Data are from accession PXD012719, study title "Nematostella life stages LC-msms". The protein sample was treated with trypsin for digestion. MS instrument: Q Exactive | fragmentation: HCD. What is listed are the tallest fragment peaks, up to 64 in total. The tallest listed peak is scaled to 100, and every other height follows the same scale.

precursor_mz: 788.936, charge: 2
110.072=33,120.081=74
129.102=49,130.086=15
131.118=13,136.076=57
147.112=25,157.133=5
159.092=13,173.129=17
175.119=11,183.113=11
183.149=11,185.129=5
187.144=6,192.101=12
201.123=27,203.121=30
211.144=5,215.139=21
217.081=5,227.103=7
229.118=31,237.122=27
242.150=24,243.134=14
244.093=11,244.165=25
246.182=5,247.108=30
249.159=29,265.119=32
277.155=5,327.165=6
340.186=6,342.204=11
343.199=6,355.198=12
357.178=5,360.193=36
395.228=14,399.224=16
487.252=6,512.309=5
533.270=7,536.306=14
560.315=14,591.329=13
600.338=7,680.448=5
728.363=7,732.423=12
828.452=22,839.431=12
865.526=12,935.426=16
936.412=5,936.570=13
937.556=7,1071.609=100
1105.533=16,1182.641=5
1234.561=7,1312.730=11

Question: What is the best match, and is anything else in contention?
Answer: YTLQPLEFLVEPK - 99%

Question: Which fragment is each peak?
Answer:
- 147.112: y1
- 244.165: y2
- 732.423: y6
- 1071.609: y9
- 536.306: y9²⁺
- 600.338: y10²⁺
- 1312.730: y11
- 265.119: b2
- 129.102: y1-H2O
- 130.086: y1-NH3
- 355.198: y3-H2O
- 1182.641: y10-NH3
- 591.329: y10-H2O²⁺
- 247.108: b2-H2O
- 360.193: b3-H2O
- 237.122: a2
- 183.149: internal-PL-CO
- 187.144: internal-TL-CO
- 201.123: internal-VE-CO
- 211.144: internal-PL
- 215.139: internal-TL
- 227.103: internal-EP
- 229.118: internal-VE
- 242.150: internal-LQ
- 243.134: internal-LE
- 340.186: internal-PLE
- 342.204: internal-LVE
- 343.199: internal-TLQ
- 487.252: internal-PLEF
- 120.081: imm F
- 136.076: imm Y